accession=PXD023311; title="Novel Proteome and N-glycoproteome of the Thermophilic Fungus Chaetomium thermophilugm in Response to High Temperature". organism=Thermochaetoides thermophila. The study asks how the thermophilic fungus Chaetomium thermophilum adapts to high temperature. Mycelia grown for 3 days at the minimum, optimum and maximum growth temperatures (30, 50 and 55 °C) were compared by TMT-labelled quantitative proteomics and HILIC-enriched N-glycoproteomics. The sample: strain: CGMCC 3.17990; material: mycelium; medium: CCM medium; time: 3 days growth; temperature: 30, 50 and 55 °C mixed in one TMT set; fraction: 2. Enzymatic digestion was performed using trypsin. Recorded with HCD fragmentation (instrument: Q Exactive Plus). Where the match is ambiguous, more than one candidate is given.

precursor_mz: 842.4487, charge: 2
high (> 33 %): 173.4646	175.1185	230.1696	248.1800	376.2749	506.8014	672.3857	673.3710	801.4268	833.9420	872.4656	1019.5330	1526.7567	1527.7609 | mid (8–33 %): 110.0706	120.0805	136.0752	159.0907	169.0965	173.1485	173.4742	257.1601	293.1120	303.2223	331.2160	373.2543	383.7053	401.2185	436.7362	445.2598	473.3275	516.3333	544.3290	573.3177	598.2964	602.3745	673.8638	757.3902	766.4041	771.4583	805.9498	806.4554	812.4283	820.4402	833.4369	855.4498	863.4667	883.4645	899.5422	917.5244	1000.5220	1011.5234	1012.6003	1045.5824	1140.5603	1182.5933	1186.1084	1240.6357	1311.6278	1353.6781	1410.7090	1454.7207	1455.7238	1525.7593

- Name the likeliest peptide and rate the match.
  [TMT6plex]-TNVEQAFYEVVR
Certainty: 0.99
Runners-up: none close

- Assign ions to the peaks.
  175.1185 y1 +R; 373.2543 y3 +VV; 812.4283 y6 +FYE; 883.4645 y7 +A; 1011.5234 y8 +Q; 1140.5603 y9 +E; 1353.6781 y11 +NV; 331.2160 b1 +[TMT6plex]-T; 445.2598 b2 +N; 544.3290 b3 +V; 673.3710 b4 +E; 801.4268 b5 +Q; 872.4656 b6 +A; 1019.5330 b7 +F; 1182.5933 b8 +Y; 1311.6278 b9 +E; 1410.7090 b10 +V; 257.1601 y2-NH3; 303.2223 a1; 516.3333 a3; 833.4369 parent-H2O²⁺; 293.1120 int(YE); 120.0805 imm(F); 136.0752 imm(Y); 230.1696 whole tag; 833.9420 parent-H2O²⁺ 13C

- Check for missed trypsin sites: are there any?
  The peptide contains none.